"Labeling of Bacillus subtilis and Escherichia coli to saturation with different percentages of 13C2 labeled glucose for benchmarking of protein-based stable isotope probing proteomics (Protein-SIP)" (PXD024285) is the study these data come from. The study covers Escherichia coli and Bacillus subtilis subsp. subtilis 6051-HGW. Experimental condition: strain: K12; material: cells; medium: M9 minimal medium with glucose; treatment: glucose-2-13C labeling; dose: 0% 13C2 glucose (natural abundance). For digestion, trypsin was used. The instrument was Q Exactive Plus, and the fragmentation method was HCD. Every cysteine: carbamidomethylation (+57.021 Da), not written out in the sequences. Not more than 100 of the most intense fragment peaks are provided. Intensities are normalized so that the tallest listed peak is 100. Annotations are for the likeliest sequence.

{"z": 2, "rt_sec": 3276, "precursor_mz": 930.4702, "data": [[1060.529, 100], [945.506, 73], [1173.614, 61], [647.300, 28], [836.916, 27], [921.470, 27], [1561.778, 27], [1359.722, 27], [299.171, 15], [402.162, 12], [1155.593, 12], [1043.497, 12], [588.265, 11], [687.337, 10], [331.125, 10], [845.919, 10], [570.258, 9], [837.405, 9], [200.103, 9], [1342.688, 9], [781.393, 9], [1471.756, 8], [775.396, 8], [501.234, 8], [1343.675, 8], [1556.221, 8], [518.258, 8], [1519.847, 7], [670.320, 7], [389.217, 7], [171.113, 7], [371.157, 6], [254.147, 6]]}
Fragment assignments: {"389.217": "y3 +NQK", "518.258": "y4 +E", "647.300": "y5 +E", "775.396": "y6 +K", "945.506": "y8 +GL", "1060.529": "y9 +N[Deamidated]", "1173.614": "y10 +I", "1359.722": "y12 +SV", "1561.778": "y14 +SD", "781.393": "y14++", "171.113": "b2 +VA", "299.171": "b3 +Q", "501.234": "b5 +SD", "588.265": "b6 +S", "687.337": "b7 +V", "1342.688": "b13", "1043.497": "y9-NH3", "1155.593": "y10-H2O", "836.916": "y15-NH3++", "570.258": "b6-H2O", "921.470": "parent-H2O++", "200.103": "internal AQ", "331.125": "internal QSD", "402.162": "internal AQSD"}
Peptide call: VAQSDSVIN[Deamidated]GLKEENQK
Posterior probability: 99%
Mods: deamidation on N9 | Molecular formula: C77H130N22O31 | Calculated monoisotopic mass: 1858.9272 Da | Error: -0.7 ppm | Explained intensity: 88% | Cleavages seen: 11 of 16 | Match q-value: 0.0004 | Taxon: Escherichia coli | Precursor neutral mass: 1858.926 Da